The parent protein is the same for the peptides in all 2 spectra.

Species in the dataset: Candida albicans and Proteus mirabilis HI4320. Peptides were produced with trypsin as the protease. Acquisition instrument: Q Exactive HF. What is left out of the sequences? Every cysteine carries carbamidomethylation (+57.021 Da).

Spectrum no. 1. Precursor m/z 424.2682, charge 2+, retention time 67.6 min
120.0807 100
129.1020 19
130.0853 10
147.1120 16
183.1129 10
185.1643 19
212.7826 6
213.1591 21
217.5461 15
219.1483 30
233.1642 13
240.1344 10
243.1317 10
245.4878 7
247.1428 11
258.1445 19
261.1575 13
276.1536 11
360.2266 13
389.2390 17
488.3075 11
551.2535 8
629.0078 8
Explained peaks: 147.1120 -> y1 | 276.1536 -> y2 | 389.2390 -> y3 | 488.3075 -> y4 | 247.1428 -> b2 | 360.2266 -> b3 | 129.1020 -> y1-H2O | 130.0853 -> y1-NH3 | 258.1445 -> y2-H2O | 219.1483 -> a2 | 185.1643 -> internal LV-CO | 213.1591 -> internal LV | 233.1642 -> internal FL-CO | 243.1317 -> internal IE | 261.1575 -> internal FL | 120.0807 -> imm F
Top hit: VFLVIEK
Reliability: 99%

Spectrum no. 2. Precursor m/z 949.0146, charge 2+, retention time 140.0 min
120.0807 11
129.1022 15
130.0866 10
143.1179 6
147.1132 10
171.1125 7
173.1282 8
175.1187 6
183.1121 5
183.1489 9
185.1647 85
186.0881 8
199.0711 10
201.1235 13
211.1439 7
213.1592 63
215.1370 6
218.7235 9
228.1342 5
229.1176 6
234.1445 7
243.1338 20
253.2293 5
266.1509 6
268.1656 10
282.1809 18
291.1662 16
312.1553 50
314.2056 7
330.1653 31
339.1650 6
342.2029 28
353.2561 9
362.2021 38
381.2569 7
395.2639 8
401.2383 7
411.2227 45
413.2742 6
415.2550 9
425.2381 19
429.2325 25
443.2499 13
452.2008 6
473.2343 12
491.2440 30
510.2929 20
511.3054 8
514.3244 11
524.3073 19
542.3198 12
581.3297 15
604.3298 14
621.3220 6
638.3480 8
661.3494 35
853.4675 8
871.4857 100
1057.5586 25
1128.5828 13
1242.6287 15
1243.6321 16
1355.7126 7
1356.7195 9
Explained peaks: 147.1132 -> y1 | 234.1445 -> y2 | 291.1662 -> y3 | 362.2021 -> y4 | 491.2440 -> y5 | 604.3298 -> y6 | 661.3494 -> y7 | 871.4857 -> y9 | 1057.5586 -> y11 | 1128.5828 -> y12 | 1242.6287 -> y13 | 1355.7126 -> y14 | 213.1592 -> b2 | 342.2029 -> b3 | 429.2325 -> b4 | 542.3198 -> b5 | 129.1022 -> y1-H2O | 130.0866 -> y1-NH3 | 473.2343 -> y5-H2O | 853.4675 -> y9-H2O | 411.2227 -> b4-H2O | 524.3073 -> b5-H2O | 185.1647 -> a2 | 314.2056 -> a3 | 401.2383 -> a4 | 514.3244 -> a5 | 143.1179 -> internal LG-CO | 171.1125 -> internal LG | 173.1282 -> internal SL-CO | 183.1121 -> internal SL-H2O | 183.1489 -> internal PL-CO | 186.0881 -> internal NA | 201.1235 -> internal SL | 211.1439 -> internal PL | 215.1370 -> internal IE-CO | 228.1342 -> internal IN | 243.1338 -> internal IE | 268.1656 -> internal PLG | 312.1553 -> internal IES-H2O | 330.1653 -> internal IES | 443.2499 -> internal IESL | 510.2929 -> internal PLGLE | 581.3297 -> internal PLGLEA | 1243.6321 -> y13 13C | 1356.7195 -> y14 13C
Top hit: VIESLINAGEPLGLEAGSK
Reliability: 99%

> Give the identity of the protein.
Biosynthetic arginine decarboxylase (speA, B4F1A4, Proteus mirabilis).

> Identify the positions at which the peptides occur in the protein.
VIESLINAGEPLGLEAGSK (110-128), VFLVIEK (169-175).

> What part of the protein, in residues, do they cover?
Covered: 26 of 635 residues = 4%.